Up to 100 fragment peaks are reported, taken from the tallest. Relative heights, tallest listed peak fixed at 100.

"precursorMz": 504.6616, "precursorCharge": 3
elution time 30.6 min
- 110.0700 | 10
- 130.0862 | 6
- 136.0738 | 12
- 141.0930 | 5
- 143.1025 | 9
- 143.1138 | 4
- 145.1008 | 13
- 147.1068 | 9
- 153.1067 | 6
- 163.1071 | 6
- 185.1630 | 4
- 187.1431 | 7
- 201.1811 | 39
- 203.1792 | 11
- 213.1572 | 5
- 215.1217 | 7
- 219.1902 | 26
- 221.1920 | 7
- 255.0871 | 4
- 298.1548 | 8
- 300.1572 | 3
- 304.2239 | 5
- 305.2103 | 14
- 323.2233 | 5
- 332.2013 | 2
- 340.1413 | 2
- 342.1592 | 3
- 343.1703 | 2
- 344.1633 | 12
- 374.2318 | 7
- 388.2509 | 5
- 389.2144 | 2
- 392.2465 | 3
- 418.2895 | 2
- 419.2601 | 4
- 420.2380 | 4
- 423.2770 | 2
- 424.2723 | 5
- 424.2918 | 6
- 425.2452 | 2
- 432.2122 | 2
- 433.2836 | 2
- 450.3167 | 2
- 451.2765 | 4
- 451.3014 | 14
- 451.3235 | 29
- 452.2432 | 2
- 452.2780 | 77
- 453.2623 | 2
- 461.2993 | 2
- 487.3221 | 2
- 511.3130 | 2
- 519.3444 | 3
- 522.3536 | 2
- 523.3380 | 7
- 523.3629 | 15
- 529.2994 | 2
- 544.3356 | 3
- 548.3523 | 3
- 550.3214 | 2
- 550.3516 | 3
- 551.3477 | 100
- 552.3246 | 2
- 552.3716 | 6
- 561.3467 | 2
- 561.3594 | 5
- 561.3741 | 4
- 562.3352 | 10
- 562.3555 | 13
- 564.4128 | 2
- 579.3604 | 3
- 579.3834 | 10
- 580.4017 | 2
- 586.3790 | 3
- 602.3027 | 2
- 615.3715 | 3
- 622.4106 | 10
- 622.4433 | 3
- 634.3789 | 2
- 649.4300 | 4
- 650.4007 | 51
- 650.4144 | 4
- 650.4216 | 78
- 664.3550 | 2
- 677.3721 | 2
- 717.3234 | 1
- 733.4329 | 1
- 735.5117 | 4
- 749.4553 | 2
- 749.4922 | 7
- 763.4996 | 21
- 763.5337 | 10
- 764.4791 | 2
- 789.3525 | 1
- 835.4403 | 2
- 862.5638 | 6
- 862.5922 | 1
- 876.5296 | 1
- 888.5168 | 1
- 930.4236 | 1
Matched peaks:
551.3477 → b2+
452.2780 → b1+
451.3235 → y1+
763.4996 → b4+
523.3629 → a2+
305.2103 → cleaved tag
562.3555 → y2-NH3+
622.4106 → a3+
579.3834 → y2+
749.4922 → y4+
424.2918 → a1+
862.5638 → b5+
650.4144 → b3+
423.2770 → y5-NH3++
Match: [+304.2054]-FVVIVAQK[+304.2054] - 0.99
Mods: an iTRAQ 8-plex tag on the N-terminus and an iTRAQ 8-plex tag on K8
Precursor error: -4.4 ppm
Matched intensity: 37%
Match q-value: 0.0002
Precursor neutral mass: 1510.963 Da

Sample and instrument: The sample material stems from Arachis hypogaea. Conditions of this sample: run type: fraction series; material: shell; extract: high-pH reversed-phase peptide fraction; itraq channels: mixed treatment conditions. Protein cleavage by trypsin. Instrument used: TripleTOF 5600.